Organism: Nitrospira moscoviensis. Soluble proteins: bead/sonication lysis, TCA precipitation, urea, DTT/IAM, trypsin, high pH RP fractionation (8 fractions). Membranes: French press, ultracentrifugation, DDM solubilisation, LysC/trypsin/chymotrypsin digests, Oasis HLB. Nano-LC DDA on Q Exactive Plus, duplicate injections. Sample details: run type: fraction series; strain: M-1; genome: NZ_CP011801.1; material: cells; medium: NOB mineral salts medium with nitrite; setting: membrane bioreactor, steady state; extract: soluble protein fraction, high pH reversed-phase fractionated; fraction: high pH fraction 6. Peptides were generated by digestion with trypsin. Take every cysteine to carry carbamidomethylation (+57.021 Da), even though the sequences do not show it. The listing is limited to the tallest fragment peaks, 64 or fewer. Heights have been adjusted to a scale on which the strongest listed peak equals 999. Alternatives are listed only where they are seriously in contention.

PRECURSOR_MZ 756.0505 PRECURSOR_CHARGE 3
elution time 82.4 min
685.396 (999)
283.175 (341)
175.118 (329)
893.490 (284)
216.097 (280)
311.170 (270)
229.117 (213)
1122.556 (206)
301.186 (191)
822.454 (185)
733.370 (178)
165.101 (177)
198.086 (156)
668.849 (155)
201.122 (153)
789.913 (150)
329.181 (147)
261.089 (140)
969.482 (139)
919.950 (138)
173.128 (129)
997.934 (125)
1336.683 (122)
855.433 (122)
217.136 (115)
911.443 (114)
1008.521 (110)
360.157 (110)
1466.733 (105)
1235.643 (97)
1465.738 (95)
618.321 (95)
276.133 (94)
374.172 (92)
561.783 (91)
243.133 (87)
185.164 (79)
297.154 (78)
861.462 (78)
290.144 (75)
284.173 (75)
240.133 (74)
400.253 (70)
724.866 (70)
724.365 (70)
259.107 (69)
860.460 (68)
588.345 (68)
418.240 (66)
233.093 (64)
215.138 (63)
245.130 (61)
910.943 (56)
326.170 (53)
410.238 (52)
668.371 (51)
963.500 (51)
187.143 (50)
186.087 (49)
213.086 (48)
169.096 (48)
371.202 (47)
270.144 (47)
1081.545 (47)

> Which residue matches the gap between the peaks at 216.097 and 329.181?
Observed difference: 113.084. Matching residue: leucine or isoleucine (L/I). Residue mass: 113.084.

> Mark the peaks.
175.118 -> y1, 290.144 -> y2, 418.240 -> y3, 588.345 -> y5, 685.396 -> y6, 822.454 -> y7, 893.490 -> y8, 1008.521 -> y9, 1122.556 -> y10, 561.783 -> y10 2+, 1235.643 -> y11, 618.321 -> y11 2+, 1336.683 -> y12, 668.849 -> y12 2+, 1465.738 -> y13, 733.370 -> y13 2+, 789.913 -> y14 2+, 855.433 -> y15 2+, 919.950 -> y16 2+, 969.482 -> y17 2+, 216.097 -> b3, 329.181 -> b4, 668.371 -> y6-NH3, 724.365 -> y13-H2O 2+, 910.943 -> y16-H2O 2+, 911.443 -> y16-NH3 2+, 198.086 -> b3-H2O, 311.170 -> b4-H2O, 410.238 -> b5-H2O, 301.186 -> a4, 173.128 -> int SI-CO, 187.143 -> int TL-CO, 201.122 -> int SI, 215.138 -> int TL, 217.136 -> int MI-CO, 229.117 -> int VE, 233.093 -> int EM-CO, 243.133 -> int IE, 245.130 -> int MI, 261.089 -> int EM, 360.157 -> int VEM, 374.172 -> int EMI, 724.866 -> y13-H2O 2+ isotope, 1466.733 -> y13 isotope

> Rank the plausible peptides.
AGSIVEMIETLNDAHPGLKDR (prob. 0.99)

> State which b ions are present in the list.
b3 and b4.